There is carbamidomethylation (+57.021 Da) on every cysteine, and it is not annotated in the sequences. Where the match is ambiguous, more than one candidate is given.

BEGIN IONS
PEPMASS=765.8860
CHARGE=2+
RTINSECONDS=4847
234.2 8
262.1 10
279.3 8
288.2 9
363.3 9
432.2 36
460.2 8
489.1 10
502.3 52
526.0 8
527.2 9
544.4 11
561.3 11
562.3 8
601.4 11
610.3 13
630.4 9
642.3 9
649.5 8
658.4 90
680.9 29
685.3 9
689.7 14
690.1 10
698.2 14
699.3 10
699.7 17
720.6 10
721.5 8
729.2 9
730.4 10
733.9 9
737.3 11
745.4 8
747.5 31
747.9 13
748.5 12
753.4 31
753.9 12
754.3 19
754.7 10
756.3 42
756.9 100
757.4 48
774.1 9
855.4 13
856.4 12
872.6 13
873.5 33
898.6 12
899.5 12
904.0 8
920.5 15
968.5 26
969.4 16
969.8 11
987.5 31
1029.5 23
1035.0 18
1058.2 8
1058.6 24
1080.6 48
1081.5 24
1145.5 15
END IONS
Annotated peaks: p-H2O++ 756.9, y6+ 658.4, y4+ 502.3, y7+ 757.4, b9+ 873.5, y9+ 987.5, y13++ 680.9, y10+ 1058.6, b11+ 1029.5, y11+ 1145.5, b9-H2O+ 855.4, y8+ 872.6, y5+ 601.4, b6+ 544.4, y12++ 630.4, b7-NH3+ 642.3, y2+ 288.2
Proposed peptide: GITNSADDVGVDVLR
Estimated confidence: confident, 99%
Molecular formula: C63H107N19O25; Calculated mass: 1529.7686 Da; Error: -7.2 ppm; Explained intensity: 43%; Source protein: RNA 3'-terminal-phosphate cyclase (ATP) (AB1Y20_000425, A0AB34KAE2); Precursor neutral mass: 1529.757 Da; Order not shown by the fragments: G1-I2, D12-V13, L14-R15

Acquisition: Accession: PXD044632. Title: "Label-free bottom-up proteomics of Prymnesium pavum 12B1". Sample organism: Prymnesium parvum. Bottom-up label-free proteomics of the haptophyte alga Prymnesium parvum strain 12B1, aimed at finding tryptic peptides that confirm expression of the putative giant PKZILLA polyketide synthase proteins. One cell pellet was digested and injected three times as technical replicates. Sample conditions: strain: 12B1; material: lyophilized cell pellet; extract: tryptic peptides (urea/SDS lysate). Digested with trypsin. Spectra from Orbitrap Fusion, fragmentation method CID. Fragment tolerance: 0.5 m/z.